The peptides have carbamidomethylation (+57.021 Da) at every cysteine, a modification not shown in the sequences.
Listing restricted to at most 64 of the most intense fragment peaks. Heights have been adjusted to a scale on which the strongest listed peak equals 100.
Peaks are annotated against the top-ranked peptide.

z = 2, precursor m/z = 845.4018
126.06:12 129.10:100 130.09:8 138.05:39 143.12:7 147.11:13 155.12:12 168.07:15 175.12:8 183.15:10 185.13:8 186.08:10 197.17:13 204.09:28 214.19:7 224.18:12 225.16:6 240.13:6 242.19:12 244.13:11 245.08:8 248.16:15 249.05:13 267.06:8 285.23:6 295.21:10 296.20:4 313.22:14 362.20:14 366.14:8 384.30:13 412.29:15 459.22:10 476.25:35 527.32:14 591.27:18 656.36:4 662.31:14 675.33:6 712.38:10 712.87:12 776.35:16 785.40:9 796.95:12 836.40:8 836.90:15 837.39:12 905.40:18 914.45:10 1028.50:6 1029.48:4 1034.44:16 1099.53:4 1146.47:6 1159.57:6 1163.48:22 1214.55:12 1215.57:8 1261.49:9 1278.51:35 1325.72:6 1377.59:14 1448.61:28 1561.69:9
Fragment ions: 147.11 [y1+], 248.16 [y2+], 362.20 [y3+], 476.25 [y4+], 591.27 [y5+], 662.31 [y6+], 776.35 [y7+], 905.40 [y8+], 1034.44 [y9+], 1163.48 [y10+], 1278.51 [y11+], 1377.59 [y12+], 1448.61 [y13+], 1561.69 [y14+], 242.19 [b2+], 313.22 [b3+], 412.29 [b4+], 527.32 [b5+], 656.36 [b6+], 785.40 [b7+], 914.45 [b8+], 1028.50 [b9+], 1099.53 [b10+], 1214.55 [b11+], 129.10 [y1-H2O+], 130.09 [y1-NH3+], 459.22 [y4-NH3+], 1261.49 [y11-NH3+], 224.18 [b2-H2O+], 225.16 [b2-NH3+], 295.21 [b3-H2O+], 296.20 [b3-NH3+], 214.19 [a2+], 285.23 [a3+], 384.30 [a4+], 836.40 [prec-H2O++], 185.13 [int(LA)], 245.08 [int(DE)], 836.90 [prec-H2O++ M+1]
Rank 1: KLAVDEEENADNNTK, probability 99%
Theoretical neutral mass: 1688.7853 Da
Explained intensity: 68%
Backbone bonds with an ion: 14 of 14
Species: Homo sapiens
Neutral mass: 1688.789 Da
Residues the ladder does not order: none

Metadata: Source species: Homo sapiens. Conditions of this sample: material: colon mucosa biopsy (sigmoid); clinical group: ulcerative colitis (non-inflamed tissue); method: nanoLC C18, Q Exactive Plus, positive DDA, label-free. Fragment ions were generated by HCD.